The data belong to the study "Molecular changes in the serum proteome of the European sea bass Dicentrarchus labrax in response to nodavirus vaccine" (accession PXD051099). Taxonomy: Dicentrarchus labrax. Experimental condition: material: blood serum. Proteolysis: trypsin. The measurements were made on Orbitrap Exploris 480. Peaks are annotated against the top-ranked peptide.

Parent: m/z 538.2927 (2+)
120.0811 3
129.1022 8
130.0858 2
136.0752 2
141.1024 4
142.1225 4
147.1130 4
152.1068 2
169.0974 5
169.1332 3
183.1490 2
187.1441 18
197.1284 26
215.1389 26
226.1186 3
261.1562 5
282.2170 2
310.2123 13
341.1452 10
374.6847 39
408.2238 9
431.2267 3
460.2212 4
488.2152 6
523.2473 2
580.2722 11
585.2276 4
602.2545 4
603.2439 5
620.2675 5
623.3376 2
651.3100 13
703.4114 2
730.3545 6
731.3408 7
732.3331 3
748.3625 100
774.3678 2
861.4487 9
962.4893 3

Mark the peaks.
y1: 147.1130
y2: 261.1562
y3: 408.2238
y4: 523.2473
y5: 580.2722
y6: 651.3100
y7: 748.3625
y7^2: 374.6847
y8: 861.4487
y8^2: 431.2267
y9: 962.4893
b2: 215.1389
y1-H2O: 129.1022
y1-NH3: 130.0858
y7-H2O: 730.3545
y7-NH3: 731.3408
b2-H2O: 197.1284
b3-H2O: 310.2123
a2: 187.1441
int. PA-CO: 141.1024
int. PA: 169.0974
int. PAG: 226.1186
int. PAGD: 341.1452
int. PAGDF: 488.2152
int. PAGDFN: 602.2545
Imm-F: 120.0811

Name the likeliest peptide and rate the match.
LTIPAGDFNK - very strong

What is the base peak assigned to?
m/z 748.3625 = y7; the last 7 residues (PAGDFNK), charge 1+.

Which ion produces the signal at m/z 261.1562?
What appears at m/z 261.1562 is y2, namely the last 2 residues (NK), charge 1+.

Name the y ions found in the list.
y1, y2, y3, y4, y5, y6, y7, y8 and y9.

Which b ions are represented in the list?
b2.